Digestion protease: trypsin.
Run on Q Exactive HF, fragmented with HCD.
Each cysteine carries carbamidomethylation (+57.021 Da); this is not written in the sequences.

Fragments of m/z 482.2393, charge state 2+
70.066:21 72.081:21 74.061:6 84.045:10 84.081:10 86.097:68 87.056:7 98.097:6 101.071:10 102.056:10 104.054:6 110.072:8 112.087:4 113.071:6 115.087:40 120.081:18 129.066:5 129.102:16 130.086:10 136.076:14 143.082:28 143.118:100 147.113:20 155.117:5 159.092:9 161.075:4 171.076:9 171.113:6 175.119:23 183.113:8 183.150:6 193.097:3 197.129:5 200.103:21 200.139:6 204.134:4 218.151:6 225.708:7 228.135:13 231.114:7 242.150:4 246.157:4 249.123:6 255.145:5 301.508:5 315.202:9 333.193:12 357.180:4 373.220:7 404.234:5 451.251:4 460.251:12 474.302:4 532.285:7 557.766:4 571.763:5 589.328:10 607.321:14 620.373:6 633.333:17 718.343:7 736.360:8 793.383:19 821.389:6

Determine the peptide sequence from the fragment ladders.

For precursor m/z 482.2393 and charge 2+: neutral mass 962.464 Da.

The y ions, taken from the C-terminus, build up from water plus a proton (19.018):
y1 147.113: +128.095 = K
y2 333.193: +186.080 = W
y3 404.234: +71.041 = A
y(n) 532.285: +128.051 = possibly Q, or A + G (order not shown)
y(n) 633.333: +101.048 = T
y(n) 821.389: +188.056 = possibly G + M (order not shown)
Final y -> MH+: 142.08 = perhaps A + A

The b-ion series, read from the N-terminus, with a start of 1.007 (one proton):
b2 143.082: +142.075 = perhaps A + A
b3 200.103: +57.021 = G

The complement of y 633.333 lies 131.04 from b 200.103: M

Together the steps give [142.075]GMT[128.051]AWK, with each open stretch written as its mass.

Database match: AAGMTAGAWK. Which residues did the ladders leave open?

The gap of 142.075 is AA, calculated 142.074.
The gap of 128.051 is AG, calculated 128.059.
Whole peptide: calculated 962.464 Da, measured 962.464.

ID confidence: confident
Peaks accounted for: 74.061 imm(T) | 84.081 imm(K-NH3) | 104.054 imm(M) | 115.087 a2+ | 129.102 y1-H2O+ | 130.086 y1-NH3+ | 143.082 b2+ | 147.113 y1+ | 159.092 imm(W) | 200.103 b3+ | 333.193 y2+ | 404.234 y3+ | 532.285 y5+ | 633.333 y6+ | 821.389 y8+